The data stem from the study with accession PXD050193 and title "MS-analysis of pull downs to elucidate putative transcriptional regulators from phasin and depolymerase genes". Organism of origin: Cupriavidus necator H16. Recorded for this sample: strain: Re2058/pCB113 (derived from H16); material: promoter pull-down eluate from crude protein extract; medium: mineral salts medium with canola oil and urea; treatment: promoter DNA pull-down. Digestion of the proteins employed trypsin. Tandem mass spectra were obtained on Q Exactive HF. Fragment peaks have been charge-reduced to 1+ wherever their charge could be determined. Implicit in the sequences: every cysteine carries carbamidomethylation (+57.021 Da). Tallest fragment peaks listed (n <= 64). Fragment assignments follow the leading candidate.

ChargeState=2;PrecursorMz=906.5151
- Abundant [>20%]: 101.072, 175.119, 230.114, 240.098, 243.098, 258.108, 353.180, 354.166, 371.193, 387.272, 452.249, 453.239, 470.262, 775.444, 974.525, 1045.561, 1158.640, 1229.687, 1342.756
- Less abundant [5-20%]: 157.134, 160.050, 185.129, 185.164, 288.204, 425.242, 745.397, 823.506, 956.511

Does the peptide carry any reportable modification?
No modifications to list.

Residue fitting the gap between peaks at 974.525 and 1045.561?
They sit 71.036 apart, and that matches alanine (A) (residue mass 71.037).

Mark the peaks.
258.11 b2, 371.19 b3, 1045.56 y10, 1229.69 y12, 175.12 y1, 1158.64 y11, 1342.76 y13, 353.18 b3-H2O, 452.25 b4-H2O, 974.53 y9, 453.24 b4-NH3, 101.07 a1, 470.26 b4, 230.11 a2, 240.10 b2-H2O, 354.17 b3-NH3, 387.27 y3, 185.13 int(IA), 956.51 y9-H2O, 288.20 y2, 157.13 int(IA-CO)

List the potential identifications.
* QELVIALAQASSVDVLR (secure)

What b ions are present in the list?
b2, b3 and b4.

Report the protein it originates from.
OmpA family protein (E6A55_05010, A0AAE5ZCC5), residues 102 to 118 (not unique: other genes encoding it, 1).